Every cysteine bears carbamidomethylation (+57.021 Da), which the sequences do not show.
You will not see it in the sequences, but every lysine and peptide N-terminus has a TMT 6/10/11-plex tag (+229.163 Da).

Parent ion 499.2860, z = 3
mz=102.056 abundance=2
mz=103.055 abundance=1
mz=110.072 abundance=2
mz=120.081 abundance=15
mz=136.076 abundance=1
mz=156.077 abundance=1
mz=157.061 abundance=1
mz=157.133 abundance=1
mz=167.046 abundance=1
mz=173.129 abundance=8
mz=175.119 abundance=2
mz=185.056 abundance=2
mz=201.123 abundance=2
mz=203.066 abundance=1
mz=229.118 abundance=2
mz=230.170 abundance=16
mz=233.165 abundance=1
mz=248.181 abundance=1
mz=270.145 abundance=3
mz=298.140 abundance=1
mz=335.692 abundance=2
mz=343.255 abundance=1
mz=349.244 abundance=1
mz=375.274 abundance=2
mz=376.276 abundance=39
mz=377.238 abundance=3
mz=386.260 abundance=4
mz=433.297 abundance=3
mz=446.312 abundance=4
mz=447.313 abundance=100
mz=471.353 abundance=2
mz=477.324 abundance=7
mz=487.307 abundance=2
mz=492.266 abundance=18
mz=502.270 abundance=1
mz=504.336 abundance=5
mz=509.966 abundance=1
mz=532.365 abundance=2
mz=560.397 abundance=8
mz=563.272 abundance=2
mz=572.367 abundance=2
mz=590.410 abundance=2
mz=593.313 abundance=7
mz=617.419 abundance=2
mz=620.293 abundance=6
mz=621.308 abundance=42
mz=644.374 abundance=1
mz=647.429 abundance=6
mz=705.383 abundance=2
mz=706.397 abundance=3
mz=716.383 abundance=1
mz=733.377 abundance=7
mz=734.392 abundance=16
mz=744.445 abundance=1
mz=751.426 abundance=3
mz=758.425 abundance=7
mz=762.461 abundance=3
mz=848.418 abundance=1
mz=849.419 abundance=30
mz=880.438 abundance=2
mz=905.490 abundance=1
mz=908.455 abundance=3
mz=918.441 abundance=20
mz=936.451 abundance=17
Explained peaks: 376.276 is y1, 447.313 is y2, 560.397 is y3, 647.429 is y4, 762.461 is y5, 377.238 is b1, 492.266 is b2, 621.308 is b3, 734.392 is b4, 849.419 is b5, 936.451 is b6, 744.445 is y5-H2O, 716.383 is b4-H2O, 918.441 is b6-H2O, 349.244 is a1, 593.313 is a3, 706.397 is a4, 908.455 is a6, 173.129 is int SI-CO, 185.056 is int DS-H2O, 201.123 is int SI, 203.066 is int DS, 229.118 is int LD, 102.056 is immonium E, 120.081 is immonium F, 230.170 is tag ion
Sequence: FDELDSIAK - 99%
Precursor error: +1.7 ppm
Intensity explained: 80%
Peptide ends: one end was not made by the enzyme
Residues the ladder does not order: none

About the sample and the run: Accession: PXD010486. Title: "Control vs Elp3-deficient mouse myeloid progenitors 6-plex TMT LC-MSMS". Species of origin: Mus musculus. Experimental condition: material: bone marrow myeloid progenitor cells (Lineage- Sca1- Kit+); genotypes mixed: control (Elp3 floxed) and Elp3-deficient (Elp3 floxed vav-iCre), 3 each. Peptides were produced with trypsin as the protease. Measured on Q Exactive.